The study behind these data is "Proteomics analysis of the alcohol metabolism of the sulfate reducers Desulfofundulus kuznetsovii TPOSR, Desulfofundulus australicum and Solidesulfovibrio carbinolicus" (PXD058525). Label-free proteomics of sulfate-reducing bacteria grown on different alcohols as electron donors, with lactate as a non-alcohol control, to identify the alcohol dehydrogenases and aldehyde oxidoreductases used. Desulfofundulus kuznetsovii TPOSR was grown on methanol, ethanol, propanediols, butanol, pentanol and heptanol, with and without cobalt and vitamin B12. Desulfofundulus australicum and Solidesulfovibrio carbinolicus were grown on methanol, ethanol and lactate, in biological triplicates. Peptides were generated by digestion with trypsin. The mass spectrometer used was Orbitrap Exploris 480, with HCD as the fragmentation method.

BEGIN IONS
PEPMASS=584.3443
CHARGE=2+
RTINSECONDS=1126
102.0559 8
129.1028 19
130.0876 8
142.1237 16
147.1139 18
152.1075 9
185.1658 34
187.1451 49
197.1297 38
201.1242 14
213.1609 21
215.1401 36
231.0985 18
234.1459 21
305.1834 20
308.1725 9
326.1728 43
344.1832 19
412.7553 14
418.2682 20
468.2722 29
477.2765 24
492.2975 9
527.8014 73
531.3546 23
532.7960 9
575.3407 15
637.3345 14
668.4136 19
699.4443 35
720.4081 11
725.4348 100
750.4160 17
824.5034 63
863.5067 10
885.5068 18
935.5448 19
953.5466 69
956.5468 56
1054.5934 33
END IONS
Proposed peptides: {"LTEVGHLLASK": "99%"}
PTMs: none; Precursor error: +7.0 ppm; Bond coverage: 10 of 10; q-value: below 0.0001; From protein: Isoleucine--tRNA ligase (ileS, A0A4P6HQX8); Position in protein: 386-396; Precursor neutral mass: 1166.674 Da; Residues whose order the peaks leave open: none
What each peak is:
m/z 147.11: y1
m/z 234.15: y2
m/z 305.18: y3
m/z 418.27: y4
m/z 531.35: y5
m/z 668.41: y6
m/z 725.43: y7
m/z 824.50: y8
m/z 412.76: y8²⁺
m/z 953.55: y9
m/z 477.28: y9²⁺
m/z 1054.59: y10
m/z 527.80: y10²⁺
m/z 215.14: b2
m/z 344.18: b3
m/z 637.33: b6
m/z 750.42: b7
m/z 863.51: b8
m/z 129.10: y1-H2O
m/z 130.09: y1-NH3
m/z 935.54: y9-H2O
m/z 468.27: y9-H2O²⁺
m/z 197.13: b2-H2O
m/z 326.17: b3-H2O
m/z 187.15: a2
m/z 575.34: precursor-H2O²⁺
m/z 231.10: TE internal
m/z 308.17: GHL internal
m/z 102.06: imm E